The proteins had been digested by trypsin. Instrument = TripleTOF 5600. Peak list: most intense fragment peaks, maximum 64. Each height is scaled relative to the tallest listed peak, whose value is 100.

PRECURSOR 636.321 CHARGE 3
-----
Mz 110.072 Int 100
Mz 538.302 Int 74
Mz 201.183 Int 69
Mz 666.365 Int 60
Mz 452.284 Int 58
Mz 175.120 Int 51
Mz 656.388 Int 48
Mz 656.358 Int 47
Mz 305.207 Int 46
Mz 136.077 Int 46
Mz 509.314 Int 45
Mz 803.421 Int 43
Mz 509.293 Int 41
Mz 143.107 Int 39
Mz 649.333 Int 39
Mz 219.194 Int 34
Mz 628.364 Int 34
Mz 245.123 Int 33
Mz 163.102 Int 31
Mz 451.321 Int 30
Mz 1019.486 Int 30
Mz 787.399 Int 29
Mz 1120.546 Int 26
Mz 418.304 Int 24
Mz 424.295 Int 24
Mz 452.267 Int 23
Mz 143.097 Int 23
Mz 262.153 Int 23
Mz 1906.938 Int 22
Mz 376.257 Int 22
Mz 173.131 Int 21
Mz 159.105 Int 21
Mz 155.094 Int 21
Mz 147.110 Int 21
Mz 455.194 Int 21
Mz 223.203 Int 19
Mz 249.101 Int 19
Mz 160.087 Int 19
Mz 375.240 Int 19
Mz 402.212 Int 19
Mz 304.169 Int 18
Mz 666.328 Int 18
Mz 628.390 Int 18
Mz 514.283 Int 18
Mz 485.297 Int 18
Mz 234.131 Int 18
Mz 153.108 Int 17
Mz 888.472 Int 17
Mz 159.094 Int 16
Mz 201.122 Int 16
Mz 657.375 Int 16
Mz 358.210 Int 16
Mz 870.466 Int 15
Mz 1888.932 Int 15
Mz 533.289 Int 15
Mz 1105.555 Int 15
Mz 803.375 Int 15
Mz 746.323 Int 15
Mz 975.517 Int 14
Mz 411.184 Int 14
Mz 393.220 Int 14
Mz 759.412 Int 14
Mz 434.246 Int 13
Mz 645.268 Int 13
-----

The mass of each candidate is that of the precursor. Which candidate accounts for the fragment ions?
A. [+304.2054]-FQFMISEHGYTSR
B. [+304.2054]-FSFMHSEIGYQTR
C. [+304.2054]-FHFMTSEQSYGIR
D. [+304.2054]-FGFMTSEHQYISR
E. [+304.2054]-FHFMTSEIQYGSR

Result: D, [+304.2054]-FGFMTSEHQYISR.

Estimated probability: 99%
What each peak is: {"imm H": 110.072, "imm Y": 136.077, "y1": 175.120, "y2-17": 245.123, "y2": 262.153, "y3-17": 358.210, "y3": 375.240, "y6(2+)": 402.212, "a1": 424.295, "b1": 452.284, "int TSEH": 455.194, "b2": 509.293, "y4": 538.302, "a3": 628.364, "y5-17": 649.333, "b3": 656.358, "y5": 666.365, "b4": 787.399, "y6": 803.421, "b5-18": 870.466, "b5": 888.472, "y8": 1019.486, "y9": 1120.546}